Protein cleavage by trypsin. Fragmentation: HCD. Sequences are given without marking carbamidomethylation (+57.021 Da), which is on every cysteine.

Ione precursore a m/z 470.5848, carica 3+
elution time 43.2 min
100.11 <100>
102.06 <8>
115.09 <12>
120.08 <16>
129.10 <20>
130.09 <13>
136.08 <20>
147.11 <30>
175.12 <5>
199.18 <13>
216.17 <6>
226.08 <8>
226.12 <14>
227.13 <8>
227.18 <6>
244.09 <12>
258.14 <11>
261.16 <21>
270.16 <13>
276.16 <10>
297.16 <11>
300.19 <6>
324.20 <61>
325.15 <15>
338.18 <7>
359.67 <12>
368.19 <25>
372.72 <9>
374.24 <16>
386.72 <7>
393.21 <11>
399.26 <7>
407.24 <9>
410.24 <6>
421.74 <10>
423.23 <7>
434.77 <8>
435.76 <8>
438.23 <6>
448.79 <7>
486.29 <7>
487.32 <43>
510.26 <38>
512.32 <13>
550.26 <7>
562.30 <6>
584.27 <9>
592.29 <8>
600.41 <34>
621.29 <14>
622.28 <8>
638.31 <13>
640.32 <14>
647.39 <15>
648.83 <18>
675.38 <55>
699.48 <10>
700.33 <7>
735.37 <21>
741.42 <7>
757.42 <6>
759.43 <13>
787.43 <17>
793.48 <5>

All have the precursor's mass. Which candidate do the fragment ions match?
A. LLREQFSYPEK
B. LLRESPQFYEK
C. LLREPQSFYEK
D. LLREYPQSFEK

Pick D, LLREYPQSFEK.

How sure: near certain, 99%
Peak identities: 102.06 E immonium, 120.08 F immonium, 129.10 y1-H2O, 130.09 y1-NH3, 136.08 Y immonium, 147.11 y1, 199.18 a2, 227.18 b2, 258.14 y2-H2O, 276.16 y2, 359.67 y6-NH3++, 368.19 y6++, 386.72 b6++, 423.23 y3, 510.26 y4, 512.32 b4, 562.30 LREY internal, 592.29 y9++, 621.29 y5-NH3, 638.31 y5, 640.32 y10-NH3++, 647.39 a5, 648.83 y10++, 675.38 b5, 735.37 y6